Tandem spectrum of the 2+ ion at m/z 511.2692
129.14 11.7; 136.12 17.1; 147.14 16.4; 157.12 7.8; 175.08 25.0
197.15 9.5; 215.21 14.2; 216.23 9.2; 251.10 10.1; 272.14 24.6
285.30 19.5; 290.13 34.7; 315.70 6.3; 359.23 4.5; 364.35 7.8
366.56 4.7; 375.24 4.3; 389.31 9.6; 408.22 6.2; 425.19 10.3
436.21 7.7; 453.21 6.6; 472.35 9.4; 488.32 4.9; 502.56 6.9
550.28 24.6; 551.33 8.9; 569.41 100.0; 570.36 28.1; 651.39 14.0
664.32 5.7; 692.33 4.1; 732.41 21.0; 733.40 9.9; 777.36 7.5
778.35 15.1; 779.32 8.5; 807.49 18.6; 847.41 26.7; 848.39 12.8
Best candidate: SSDYPLIAR
Posterior probability: 0.99
Modifications: none | Calculated monoisotopic mass: 1020.5240 Da | Error: -0.2 ppm | Matched intensity: 65% | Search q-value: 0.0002 | From protein: Ras association domain-containing protein 2 (Rassf2, Q8BMS9) | Position in protein: 237-245 | Residues the ladder does not order: S1-D3, I7-R9
Peak assignments:
y3 +IAR	359.23
y4 +L	472.35
y5 +P	569.41
y5(2+)	285.30
y6 +Y	732.41
b3 +SSD	290.13
b4 +Y	453.21
b5 +P	550.28
b3-H2O	272.14
a2	147.14
a4	425.19
b2 or y1	175.08
b8 or y7	847.41
imm(Y)	136.12
b5 M+1	551.33
y5 M+1	570.36
y6 M+1	733.40

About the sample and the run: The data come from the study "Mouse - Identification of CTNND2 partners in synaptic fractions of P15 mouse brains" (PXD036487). Origin (species): Mus musculus. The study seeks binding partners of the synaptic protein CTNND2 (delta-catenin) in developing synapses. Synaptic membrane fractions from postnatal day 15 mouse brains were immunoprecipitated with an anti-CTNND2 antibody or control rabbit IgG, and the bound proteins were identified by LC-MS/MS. Peptides were produced with trypsin as the protease. Data were collected with HCD fragmentation on Orbitrap Fusion. Fragments were measured at unit resolution, so match them within 0.5 m/z.